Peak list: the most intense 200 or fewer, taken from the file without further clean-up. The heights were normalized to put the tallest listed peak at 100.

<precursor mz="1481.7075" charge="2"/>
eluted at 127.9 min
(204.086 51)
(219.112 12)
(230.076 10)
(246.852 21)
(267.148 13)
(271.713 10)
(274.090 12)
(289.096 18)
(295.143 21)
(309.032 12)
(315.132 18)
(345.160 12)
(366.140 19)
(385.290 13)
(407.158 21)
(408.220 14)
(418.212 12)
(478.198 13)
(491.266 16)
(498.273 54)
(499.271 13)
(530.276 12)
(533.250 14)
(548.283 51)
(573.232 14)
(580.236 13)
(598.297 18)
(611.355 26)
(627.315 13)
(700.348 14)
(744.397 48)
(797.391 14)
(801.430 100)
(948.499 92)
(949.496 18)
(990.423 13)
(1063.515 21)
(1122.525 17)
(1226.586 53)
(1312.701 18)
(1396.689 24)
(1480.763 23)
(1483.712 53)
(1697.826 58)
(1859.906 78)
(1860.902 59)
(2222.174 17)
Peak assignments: 491.266 is y4 | 548.283 is y5 +G | 744.397 is y7 +PV | 801.430 is y8 +G | 948.499 is y9 +F | 1063.515 is y10 +D | 1226.586 is y11 +Y | 1396.689 is y13 +GL | 1483.712 is y14 +S | 1859.906 is y18 | 295.143 is b2 +FF | 573.232 is b4 +YD | 990.423 is b8 | 267.148 is a2 | 219.112 is int. AF | 289.096 is int. GC[Carbamidomethyl]A | 315.132 is int. DQA | 345.160 is int. C[Carbamidomethyl]AL | 407.158 is int. YDQ | 598.297 is int. PVGC[Carbamidomethyl]AL | 949.496 is y9 13C | 1860.902 is y18 13C
Shortlist:
* FFYDQAFAIYGGVSGLYDFGPVGC[Carbamidomethyl]ALK	0.99
PTMs: carbamidomethylation on C24; Molecular formula: C142H196N30O38S; Calculated mass: 2961.4048 Da; Error: -1.5 ppm; Cleavages seen: 13 of 26; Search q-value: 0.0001; From protein: Glycine--tRNA ligase (GARS1, P41250); Protein positions: 132-158; Taxon: Homo sapiens; Observed mass: 2961.400 Da; Order not shown by the fragments: Y3-D4, Q5-A8, Y10-V13, G15-L16, P21-V22, C24-K27

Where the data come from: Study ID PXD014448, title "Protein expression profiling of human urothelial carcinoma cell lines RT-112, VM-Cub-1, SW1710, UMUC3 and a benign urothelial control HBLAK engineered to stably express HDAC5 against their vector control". Sample from Homo sapiens. Experimental condition: strain: SW1710; material: cultured cells; genotype: empty vector control; health: urothelial carcinoma; medium: DMEM GlutaMAX with 10% fetal calf serum. The enzyme used for digestion was trypsin. Instrument and fragmentation method: Q Exactive, HCD.